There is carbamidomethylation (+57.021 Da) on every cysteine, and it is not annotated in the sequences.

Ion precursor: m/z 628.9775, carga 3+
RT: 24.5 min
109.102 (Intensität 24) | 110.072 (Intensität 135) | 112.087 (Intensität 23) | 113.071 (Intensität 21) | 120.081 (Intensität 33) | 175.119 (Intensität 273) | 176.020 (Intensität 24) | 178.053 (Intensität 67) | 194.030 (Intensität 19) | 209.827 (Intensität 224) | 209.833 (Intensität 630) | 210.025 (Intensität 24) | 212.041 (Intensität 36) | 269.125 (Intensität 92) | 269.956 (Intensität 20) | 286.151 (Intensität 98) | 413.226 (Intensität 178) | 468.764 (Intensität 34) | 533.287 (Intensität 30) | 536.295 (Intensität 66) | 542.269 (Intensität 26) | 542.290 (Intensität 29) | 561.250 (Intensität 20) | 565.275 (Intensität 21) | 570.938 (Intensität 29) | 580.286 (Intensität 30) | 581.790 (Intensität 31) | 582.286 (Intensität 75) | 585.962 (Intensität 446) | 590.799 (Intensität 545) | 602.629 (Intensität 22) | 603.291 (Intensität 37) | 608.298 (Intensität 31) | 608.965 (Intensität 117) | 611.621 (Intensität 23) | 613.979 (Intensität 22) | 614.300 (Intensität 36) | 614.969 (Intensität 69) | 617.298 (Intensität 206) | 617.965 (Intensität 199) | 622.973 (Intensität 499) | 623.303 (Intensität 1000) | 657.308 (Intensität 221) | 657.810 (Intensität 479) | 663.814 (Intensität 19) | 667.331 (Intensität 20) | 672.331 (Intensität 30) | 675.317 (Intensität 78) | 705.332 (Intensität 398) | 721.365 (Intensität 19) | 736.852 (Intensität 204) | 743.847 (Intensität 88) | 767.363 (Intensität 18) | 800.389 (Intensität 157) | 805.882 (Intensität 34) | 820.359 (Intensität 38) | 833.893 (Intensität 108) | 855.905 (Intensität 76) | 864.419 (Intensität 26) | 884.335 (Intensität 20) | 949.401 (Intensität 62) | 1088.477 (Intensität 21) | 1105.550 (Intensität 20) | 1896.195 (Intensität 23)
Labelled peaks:
ion	m/z
Imm-H	110.072
Imm-R-17	112.087
y1	175.119
b2-17	269.125
b2	286.151
y3	413.226
b7(2+)	468.764
b8(2+)	533.287
b4	536.295
y4	542.269
b9-18(2+)	581.790
b9-17(2+)	582.286
y13(3+)	585.962
b9(2+)	590.799
precursor-18(3+)	622.973
precursor-17(3+)	623.303
b10-17(2+)	663.814
b5	667.331
b10(2+)	672.331
y10(2+)	675.317
y5	705.332
b11(2+)	736.852
y11(2+)	743.847
y12(2+)	800.389
y6	820.359
b13(2+)	855.905
y7	949.401
y8-17	1088.477
ID: ERLHMLREDYEHTR (confident)
Bonds covered: 11 of 13
Protein: Autism susceptibility gene 2 protein (AUTS2, Q8WXX7)
Location: 1153-1166
Order taken from the database: L6-R7, H12-T13

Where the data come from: Sample organism: Homo sapiens. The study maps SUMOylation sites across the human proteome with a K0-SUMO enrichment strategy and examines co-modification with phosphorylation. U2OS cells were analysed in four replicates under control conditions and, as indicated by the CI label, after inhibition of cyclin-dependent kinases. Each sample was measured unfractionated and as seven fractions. The sample: strain: U2OS; material: cells; extract: SUMO-modified peptides enriched; method: Q Exactive HF, fractionated; fraction: fraction 2. The proteins underwent trypsin digestion. The experiment used HCD for fragmentation.